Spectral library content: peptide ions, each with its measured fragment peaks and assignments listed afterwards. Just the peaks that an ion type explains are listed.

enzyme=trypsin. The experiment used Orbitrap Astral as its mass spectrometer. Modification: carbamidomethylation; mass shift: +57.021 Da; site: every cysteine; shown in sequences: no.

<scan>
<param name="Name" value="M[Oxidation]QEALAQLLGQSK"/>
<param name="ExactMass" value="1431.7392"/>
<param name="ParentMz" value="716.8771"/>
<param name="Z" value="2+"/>
<mz_array>276.101 341.145 405.144 419.225 532.308 844.486 957.571 1157.650</mz_array>
<intensity_array>100 41 78 59 48 69 62 59</intensity_array>
<label>"b2" "b3-CH4SO" "b3" "y4" "y5" "y8" "y9" "y11"</label>
</scan>
Confidence: 0.99

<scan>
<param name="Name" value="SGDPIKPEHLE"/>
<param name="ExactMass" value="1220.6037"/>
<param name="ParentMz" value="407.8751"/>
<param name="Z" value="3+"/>
<mz_array>110.071 117.066 145.061 148.060 183.149 211.144 260.087 261.144 364.162 376.699 398.203 481.768 492.256 624.298 752.392</mz_array>
<intensity_array>31 50 100 16 78 32 42 32 23 16 28 97 21 41 25</intensity_array>
<label>"Imm-H" "a2" "b2" "y1" "internal-PI-CO" "internal-PI" "b3" "y2" "internal-PEH" "y6^2+" "y3" "y8^2+" "internal-KPEH" "y5" "y6"</label>
</scan>
Confidence: 0.99

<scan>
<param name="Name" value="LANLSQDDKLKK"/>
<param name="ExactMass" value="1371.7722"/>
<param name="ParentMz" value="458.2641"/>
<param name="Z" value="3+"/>
<mz_array>129.102 130.086 147.113 157.133 185.128 186.087 200.139 228.134 299.171 316.210 388.292 472.263 481.269 528.805 537.810 538.311 585.827 586.318 594.832 621.838 630.350 631.411 746.440 857.471 874.498 961.530</mz_array>
<intensity_array>49 12 41 100 43 24 69 29 27 10 9 12 41 12 27 31 10 17 67 25 82 11 24 10 10 60</intensity_array>
<label>"y1-H2O" "y1-NH3" "y1" "a2" "b2" "internal-AN" "internal-NL-CO" "internal-NL" "b3" "y5^2+" "y3" "y8-H2O^2+" "y8^2+" "y9-H2O^2+" "y9^2+" "y9^2+ isotope" "y10-H2O^2+" "y10-NH3^2+" "y10^2+" "y11-NH3^2+" "y11^2+" "y5" "y6" "y7-NH3" "y7" "y8"</label>
</scan>
Confidence: 0.99

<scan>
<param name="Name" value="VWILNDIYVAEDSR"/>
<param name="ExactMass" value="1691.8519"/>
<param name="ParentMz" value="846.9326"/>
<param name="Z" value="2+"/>
<mz_array>136.075 159.091 175.118 258.160 262.150 286.155 399.238 577.258 839.387 1067.498 1181.540 1294.625 1407.716</mz_array>
<intensity_array>18 35 25 36 31 100 24 32 32 25 44 38 26</intensity_array>
<label>"Imm-Y" "Imm-W" "y1" "a2" "y2" "b2" "b3" "y5" "y7" "y9" "y10" "y11" "y12"</label>
</scan>
Confidence: 0.99

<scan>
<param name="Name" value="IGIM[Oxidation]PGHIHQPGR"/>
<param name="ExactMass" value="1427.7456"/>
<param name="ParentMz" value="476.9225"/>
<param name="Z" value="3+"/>
<mz_array>143.118 171.113 175.119 292.139 318.148 329.193 420.219 431.230 451.240 451.742 457.250 499.766 541.285 573.283 573.785 594.310 626.337 629.826 658.337 707.394 998.525</mz_array>
<intensity_array>21 35 19 15 23 59 14 14 18 20 18 100 30 33 33 41 46 16 68 34 28</intensity_array>
<label>"a2" "b2" "y1" "internal-PGH" "internal-GIM[Oxidation]" "y3" "y11^3+" "b4" "y8^2+" "y8^2+ isotope" "y4" "y9^2+" "y10-CH4SO^2+" "y10^2+" "y10^2+ isotope" "y5" "y12-CH4SO^2+" "y11^2+" "y12^2+" "y6" "y9"</label>
</scan>
Confidence: 0.99